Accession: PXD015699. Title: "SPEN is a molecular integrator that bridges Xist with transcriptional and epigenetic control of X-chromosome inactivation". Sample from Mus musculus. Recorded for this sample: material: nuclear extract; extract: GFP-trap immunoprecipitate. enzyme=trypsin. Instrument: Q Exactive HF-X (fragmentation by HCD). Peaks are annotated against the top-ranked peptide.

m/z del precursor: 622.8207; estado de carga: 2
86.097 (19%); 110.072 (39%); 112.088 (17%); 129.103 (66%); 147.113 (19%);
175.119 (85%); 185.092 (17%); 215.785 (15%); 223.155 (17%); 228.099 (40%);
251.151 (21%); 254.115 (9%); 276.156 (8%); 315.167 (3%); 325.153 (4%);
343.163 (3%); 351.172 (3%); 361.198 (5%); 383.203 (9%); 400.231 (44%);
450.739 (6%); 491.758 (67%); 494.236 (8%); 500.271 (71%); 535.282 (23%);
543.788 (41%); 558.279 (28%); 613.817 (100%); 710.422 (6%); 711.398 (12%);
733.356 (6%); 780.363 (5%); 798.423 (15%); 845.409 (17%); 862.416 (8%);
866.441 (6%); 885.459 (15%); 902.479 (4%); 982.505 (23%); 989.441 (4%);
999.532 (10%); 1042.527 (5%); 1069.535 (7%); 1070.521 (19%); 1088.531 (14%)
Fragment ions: y1 +R = 175.12, y3 +PQ = 400.23, y8 = 902.48, y9 +P = 999.53, y9^2 = 500.27, y10^2 +S = 543.79, b4 = 343.16, b9 = 845.41, b11 +PQ = 1070.52, y3-NH3 = 383.20, y6-NH3 = 711.40, y7-NH3 = 798.42, y8-NH3 = 885.46, y9-NH3 = 982.51, y9-NH3^2 = 491.76, y10-NH3 = 1069.54, y10-NH3^2 = 535.28, b3-H2O = 228.10, b4-H2O = 325.15, a4 = 315.17, a11 = 1042.53, p-H2O^2 = 613.82, int SP = 185.09, immonium R-NH3 = 112.09
Possible peptides:
  GTSPSSATRPQR (confidence 0.90)
PTMs: none
Precursor error: -0.1 ppm
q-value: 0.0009
Measured neutral mass: 1243.627 Da
Order taken from the database: G1-T2, S5-R9, P10-Q11